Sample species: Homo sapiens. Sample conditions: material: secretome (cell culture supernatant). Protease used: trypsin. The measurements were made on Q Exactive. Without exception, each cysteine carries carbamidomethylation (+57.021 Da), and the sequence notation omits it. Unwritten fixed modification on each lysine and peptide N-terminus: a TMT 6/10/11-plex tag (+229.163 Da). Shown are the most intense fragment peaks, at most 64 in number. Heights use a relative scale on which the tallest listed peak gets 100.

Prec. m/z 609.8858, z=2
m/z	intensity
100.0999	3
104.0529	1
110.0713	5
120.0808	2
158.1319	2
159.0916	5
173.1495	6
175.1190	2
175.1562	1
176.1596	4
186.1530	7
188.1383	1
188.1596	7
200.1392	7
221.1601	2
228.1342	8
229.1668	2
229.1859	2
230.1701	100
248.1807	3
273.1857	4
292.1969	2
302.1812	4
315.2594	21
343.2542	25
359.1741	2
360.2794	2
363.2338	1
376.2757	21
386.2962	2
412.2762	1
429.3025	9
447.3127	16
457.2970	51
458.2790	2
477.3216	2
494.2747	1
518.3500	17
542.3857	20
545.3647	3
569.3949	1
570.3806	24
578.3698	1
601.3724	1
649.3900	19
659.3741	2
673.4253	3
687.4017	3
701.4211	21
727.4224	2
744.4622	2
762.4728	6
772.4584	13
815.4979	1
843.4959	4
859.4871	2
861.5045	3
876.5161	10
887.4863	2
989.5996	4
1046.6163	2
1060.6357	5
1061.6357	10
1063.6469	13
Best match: LNIMAAK
Match confidence: confident, 99%
Modifications: only the fixed ones; Formula: C49[13C]8H101N11[15N]2O13S; Calculated monoisotopic mass: 1217.7572 Da; Precursor error: -0.1 ppm; Share of listed intensity explained: 77%; Backbone bonds with an ion: 6 of 6; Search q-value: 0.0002; Protein's organism: Homo sapiens
What each peak is:
100.0999	3	unknown
104.0529	1	immonium M
110.0713	5	unknown
120.0808	2	unknown
158.1319	2	unknown
159.0916	5	unknown
173.1495	6	unknown
175.1190	2	unknown
175.1562	1	unknown
176.1596	4	unknown
186.1530	7	unknown
188.1383	1	unknown
188.1596	7	unknown
200.1392	7	int(NI-CO)
221.1601	2	unknown
228.1342	8	int(NI)
229.1668	2	unknown
229.1859	2	unknown
230.1701	100	cleaved tag
248.1807	3	unknown
273.1857	4	unknown
292.1969	2	unknown
302.1812	4	unknown
315.2594	21	a1
343.2542	25	b1
359.1741	2	int(NIM)
360.2794	2	unknown
363.2338	1	unknown
376.2757	21	y1
386.2962	2	unknown
412.2762	1	unknown
429.3025	9	a2
447.3127	16	y2
457.2970	51	b2
458.2790	2	unknown
477.3216	2	unknown
494.2747	1	unknown
518.3500	17	y3
542.3857	20	a3
545.3647	3	unknown
569.3949	1	unknown
570.3806	24	b3
578.3698	1	unknown
601.3724	1	prec-NH3(2+)
649.3900	19	y4
659.3741	2	unknown
673.4253	3	a4
687.4017	3	unknown
701.4211	21	b4
727.4224	2	unknown
744.4622	2	a5
762.4728	6	y5
772.4584	13	b5
815.4979	1	a6
843.4959	4	b6
859.4871	2	y6-NH3
861.5045	3	unknown
876.5161	10	y6
887.4863	2	unknown
989.5996	4	unknown
1046.6163	2	unknown
1060.6357	5	unknown
1061.6357	10	unknown
1063.6469	13	unknown